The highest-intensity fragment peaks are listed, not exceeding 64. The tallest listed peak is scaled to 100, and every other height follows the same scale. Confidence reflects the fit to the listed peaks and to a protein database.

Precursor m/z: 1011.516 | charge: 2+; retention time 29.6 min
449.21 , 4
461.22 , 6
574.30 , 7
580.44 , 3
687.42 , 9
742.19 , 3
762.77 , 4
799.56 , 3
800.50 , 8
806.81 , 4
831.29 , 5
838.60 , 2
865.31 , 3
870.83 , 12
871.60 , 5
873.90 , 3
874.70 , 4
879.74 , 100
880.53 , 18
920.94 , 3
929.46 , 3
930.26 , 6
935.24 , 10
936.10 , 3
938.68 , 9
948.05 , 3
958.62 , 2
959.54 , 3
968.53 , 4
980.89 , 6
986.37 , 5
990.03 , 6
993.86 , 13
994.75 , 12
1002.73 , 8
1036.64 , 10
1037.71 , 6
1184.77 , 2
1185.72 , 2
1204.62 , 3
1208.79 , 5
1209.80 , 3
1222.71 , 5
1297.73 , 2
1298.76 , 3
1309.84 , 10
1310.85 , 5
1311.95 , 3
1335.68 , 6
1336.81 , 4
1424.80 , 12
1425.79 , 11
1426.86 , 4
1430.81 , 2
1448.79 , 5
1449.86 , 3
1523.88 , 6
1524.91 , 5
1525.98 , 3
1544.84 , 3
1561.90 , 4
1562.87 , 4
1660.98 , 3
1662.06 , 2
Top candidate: YTPHVDTGDHVIIINAEK
Confidence: 0.99
Modifications: none | Calculated mass: 2021.0218 Da | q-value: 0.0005 | From protein: Large ribosomal subunit protein uL13 (rplM, P70974) | Position in protein: 45-62 | Organism: Bacillus subtilis | Neutral mass: 2021.017 Da | Termini: one end was not made by the enzyme | Order taken from the database: Y1-T2, G8-D9, H10-V11, N15-E17
Annotated peaks:
449.21 , 4 (n/a)
461.22 , 6 (y4+)
574.30 , 7 (y5+)
580.44 , 3 (b5-H2O+)
687.42 , 9 (y6+)
742.19 , 3 (n/a)
762.77 , 4 (n/a)
799.56 , 3 (n/a)
800.50 , 8 (y7+)
806.81 , 4 (n/a)
831.29 , 5 (n/a)
838.60 , 2 (n/a)
865.31 , 3 (n/a)
870.83 , 12 (n/a)
871.60 , 5 (n/a)
873.90 , 3 (n/a)
874.70 , 4 (n/a)
879.74 , 100 (y16++)
880.53 , 18 (n/a)
920.94 , 3 (n/a)
929.46 , 3 (n/a)
930.26 , 6 (n/a)
935.24 , 10 (n/a)
936.10 , 3 (n/a)
938.68 , 9 (b17++)
948.05 , 3 (n/a)
958.62 , 2 (n/a)
959.54 , 3 (n/a)
968.53 , 4 (b9-H2O+)
980.89 , 6 (n/a)
986.37 , 5 (b9+)
990.03 , 6 (n/a)
993.86 , 13 (n/a)
994.75 , 12 (n/a)
1002.73 , 8 (p-H2O++)
1036.64 , 10 (y9+)
1037.71 , 6 (y9+ M+1)
1184.77 , 2 (n/a)
1185.72 , 2 (n/a)
1204.62 , 3 (b11-H2O+)
1208.79 , 5 (y11+)
1209.80 , 3 (y11+ M+1)
1222.71 , 5 (b11+)
1297.73 , 2 (n/a)
1298.76 , 3 (n/a)
1309.84 , 10 (y12+)
1310.85 , 5 (y12+ M+1)
1311.95 , 3 (n/a)
1335.68 , 6 (b12+)
1336.81 , 4 (b12+ M+1)
1424.80 , 12 (y13+)
1425.79 , 11 (y13+ M+1)
1426.86 , 4 (n/a)
1430.81 , 2 (b13-H2O+)
1448.79 , 5 (b13+)
1449.86 , 3 (b13+ M+1)
1523.88 , 6 (y14+)
1524.91 , 5 (y14+ M+1)
1525.98 , 3 (n/a)
1544.84 , 3 (n/a)
1561.90 , 4 (b14+)
1562.87 , 4 (b14+ M+1)
1660.98 , 3 (y15+)
1662.06 , 2 (y15+ M+1)

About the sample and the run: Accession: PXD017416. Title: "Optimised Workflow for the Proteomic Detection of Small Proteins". The specimen is from Bacillus subtilis subsp. subtilis str. 168. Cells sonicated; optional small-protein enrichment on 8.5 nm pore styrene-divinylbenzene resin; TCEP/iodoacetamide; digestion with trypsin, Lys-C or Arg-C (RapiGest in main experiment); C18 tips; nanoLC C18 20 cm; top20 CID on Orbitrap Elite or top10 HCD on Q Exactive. Sample details: strain: 168 trp+; material: cells (intracellular proteins); extract: Lys-C digest; method: LTQ Orbitrap Elite, CID. Protease: trypsin. Peptides were fragmented with CID. MS2 resolution: low (0.5 m/z tolerance).